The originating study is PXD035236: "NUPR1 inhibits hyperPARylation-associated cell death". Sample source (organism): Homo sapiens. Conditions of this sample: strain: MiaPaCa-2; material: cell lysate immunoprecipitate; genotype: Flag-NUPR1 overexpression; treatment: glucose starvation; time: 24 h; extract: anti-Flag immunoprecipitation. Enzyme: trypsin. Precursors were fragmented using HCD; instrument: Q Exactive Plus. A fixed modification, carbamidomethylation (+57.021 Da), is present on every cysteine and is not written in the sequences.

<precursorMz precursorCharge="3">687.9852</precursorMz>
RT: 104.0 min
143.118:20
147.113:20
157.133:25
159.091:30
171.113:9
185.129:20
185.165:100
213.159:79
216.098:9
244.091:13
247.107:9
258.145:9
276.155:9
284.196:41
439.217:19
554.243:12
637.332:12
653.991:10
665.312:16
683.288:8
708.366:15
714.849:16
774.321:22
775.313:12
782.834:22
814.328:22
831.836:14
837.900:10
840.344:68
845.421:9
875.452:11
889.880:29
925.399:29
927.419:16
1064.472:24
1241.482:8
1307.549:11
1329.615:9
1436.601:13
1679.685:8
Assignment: VLAVN[Deamidated]QENEHLMEDYEK
P(correct): 0.98
Modified residues: deamidation on N5
Calculated monoisotopic mass: 2060.9361 Da
Precursor error: -1.1 ppm
Explained intensity: 80%
Cleavages seen: 14 of 16
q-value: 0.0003
Organism: Homo sapiens
Precursor neutral mass: 2060.934 Da
Order not shown by the fragments: V1-L2, N8-E9
What each peak is: 143.118 (internal-AV-CO), 147.113 (y1), 157.133 (internal-LA-CO), 171.113 (internal-AV), 185.129 (internal-LA), 185.165 (a2), 213.159 (b2), 216.098 (internal-N[Deamidated]Q-CO), 244.091 (internal-N[Deamidated]Q), 258.145 (y2-H2O), 276.155 (y2), 284.196 (b3), 439.217 (y3), 554.243 (y4), 683.288 (y5), 774.321 (y12-NH3(2+)), 782.834 (y12(2+)), 814.328 (y6), 831.836 (y13-NH3(2+)), 840.344 (y13(2+)), 889.880 (y14(2+)), 925.399 (y15(2+)), 927.419 (y7), 1064.472 (y8), 1307.549 (y10), 1436.601 (y11), 1679.685 (y13)